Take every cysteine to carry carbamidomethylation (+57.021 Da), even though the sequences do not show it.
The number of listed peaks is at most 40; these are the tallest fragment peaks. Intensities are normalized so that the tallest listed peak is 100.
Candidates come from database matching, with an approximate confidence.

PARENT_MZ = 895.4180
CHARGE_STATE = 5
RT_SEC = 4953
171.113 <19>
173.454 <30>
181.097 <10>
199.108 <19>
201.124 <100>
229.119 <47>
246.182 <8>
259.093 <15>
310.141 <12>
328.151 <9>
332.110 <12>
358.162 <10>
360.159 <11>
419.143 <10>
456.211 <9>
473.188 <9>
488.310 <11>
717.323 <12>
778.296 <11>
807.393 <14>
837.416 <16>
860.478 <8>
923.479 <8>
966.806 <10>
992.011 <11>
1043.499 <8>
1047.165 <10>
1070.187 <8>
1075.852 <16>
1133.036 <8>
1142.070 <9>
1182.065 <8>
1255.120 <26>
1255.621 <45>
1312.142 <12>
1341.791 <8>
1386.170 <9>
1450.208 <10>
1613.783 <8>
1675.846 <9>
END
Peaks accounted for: 246.18 y2; 488.31 y4; 860.48 y7; 1675.85 y15; 923.48 y17^2; 992.01 y18^2; 1142.07 y20^2; 1255.12 y22^2; 1312.14 y23^2; 966.81 y26^3; 1043.50 y28^3; 1075.85 y29^3; 229.12 b2; 360.16 b3; 778.30 b7; 201.12 a2; 171.11 int AV; 181.10 int PT-H2O; 199.11 int PT; 259.09 int EE; 310.14 int PTE-H2O; 328.15 int PTE; 332.11 int SED; 358.16 int VEE; 419.14 int SSED; 456.21 int PTEGA; 473.19 int EDVE; 1255.62 y22^2 M+1
ID: DIMSSEDVEEIPTEGAFNPEYHHAVGVEASEDKKEDEIVK, probable
PTMs: none; Molecular formula: C192H294N48O73S; Monoisotopic mass: 4472.0489 Da; Mass error: +1.0 ppm; Share of listed intensity explained: 77%; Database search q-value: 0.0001; From protein: Protein GrpE (grpE, D5RES1); Protein positions: 139-178; Organism: Fusobacterium nucleatum; Order taken from the database: D1-I2, S4-D7, V8-I11, T13-E14, G15-F17, P19-E20, Y21-H22, A24-V25, G26-K33, K34-D36, E37-I38, V39-K40

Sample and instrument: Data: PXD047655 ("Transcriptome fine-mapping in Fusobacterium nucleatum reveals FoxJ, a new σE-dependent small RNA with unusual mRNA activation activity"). This sample is of Fusobacterium nucleatum subsp. nucleatum ATCC 23726 origin. Conditions of this sample: strain: ATCC 23726; material: cells; genome: NZ_CP028109.1. Digest: trypsin. Recorded with HCD fragmentation (instrument: Orbitrap Fusion).